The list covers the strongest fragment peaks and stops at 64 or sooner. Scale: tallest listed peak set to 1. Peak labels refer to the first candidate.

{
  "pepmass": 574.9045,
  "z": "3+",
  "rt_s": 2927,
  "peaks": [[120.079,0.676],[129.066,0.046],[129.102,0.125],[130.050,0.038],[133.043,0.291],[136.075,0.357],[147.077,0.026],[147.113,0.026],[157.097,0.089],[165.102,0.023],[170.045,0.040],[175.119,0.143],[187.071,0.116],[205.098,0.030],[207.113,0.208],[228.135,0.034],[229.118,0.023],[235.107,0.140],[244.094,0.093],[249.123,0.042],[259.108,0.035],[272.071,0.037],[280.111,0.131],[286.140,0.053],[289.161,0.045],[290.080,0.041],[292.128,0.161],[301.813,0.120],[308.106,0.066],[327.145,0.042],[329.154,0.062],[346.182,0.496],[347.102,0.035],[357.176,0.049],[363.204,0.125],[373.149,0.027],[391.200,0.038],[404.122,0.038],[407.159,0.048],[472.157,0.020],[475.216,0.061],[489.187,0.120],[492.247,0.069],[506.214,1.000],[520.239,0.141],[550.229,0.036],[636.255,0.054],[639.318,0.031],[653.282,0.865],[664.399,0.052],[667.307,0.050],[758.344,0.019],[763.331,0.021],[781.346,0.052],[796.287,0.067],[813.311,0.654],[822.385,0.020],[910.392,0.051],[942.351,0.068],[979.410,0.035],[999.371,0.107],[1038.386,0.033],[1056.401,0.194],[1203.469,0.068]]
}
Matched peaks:
175.119: y1+ +R
289.161: y2+ +N
346.182: y3+ +G
506.214: y4+ +C[+57.0215]
653.282: y5+ +F
327.145: y5++
813.311: y6+ +C[+57.0215]
407.159: y6++
942.351: y7+ +E
999.371: y8+ +G
1056.401: y9+ +G
1203.469: y10+ +F
235.107: b2+ +YA
292.128: b3+ +G
391.200: b4+ +V
520.239: b5+ +E
667.307: b6+ +F
781.346: b8+ +GG
910.392: b9+ +E
329.154: y3-NH3+
489.187: y4-NH3+
636.255: y5-NH3+
796.287: y6-NH3+
1038.386: y9-H2O+
207.113: a2+
363.204: a4+
492.247: a5+
129.066: int(AG)
129.102: int(GV-CO)
157.097: int(GV)
187.071: int(GE)
205.098: int(FG)
228.135: int(AGV)
229.118: int(VE)
244.094: int(GGE)
272.071: int(EC[+57.0215]-H2O)
280.111: int(C[+57.0215]F-CO)
286.140: int(GVE)
290.080: int(EC[+57.0215])
308.106: int(C[+57.0215]F)
347.102: int(GEC[+57.0215])
357.176: int(AGVE)
404.122: int(GGEC[+57.0215])
120.079: Imm-F
133.043: Imm-C(cam)
136.075: Imm-Y
Suggested sequence: YAGVEFGGEC[+57.0215]FC[+57.0215]GNR
Reliability: very strong
Mods: carbamidomethylation on C10 and carbamidomethylation on C12
Calculated monoisotopic mass: 1721.6926 Da
Mass error: -0.6 ppm
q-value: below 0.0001
Source protein: WSC domain-containing protein (SMACR_04850, A0A8S8ZXU5)
Protein positions: 183-197
Species: Sordaria macrospora
Observed mass: 1721.692 Da
Order not shown by the fragments: Y1-A2

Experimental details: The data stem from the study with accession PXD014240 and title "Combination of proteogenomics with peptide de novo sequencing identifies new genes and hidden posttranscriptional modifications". Organism of origin: Sordaria macrospora. Recorded for this sample: strain: R19027 (wild type); genotype: wild type; genome: PRJNA391581; material: mycelium; time: 7 days; medium: BMM liquid medium; method: trypsin digestion, pH 8. Peptides were produced with trypsin as the protease.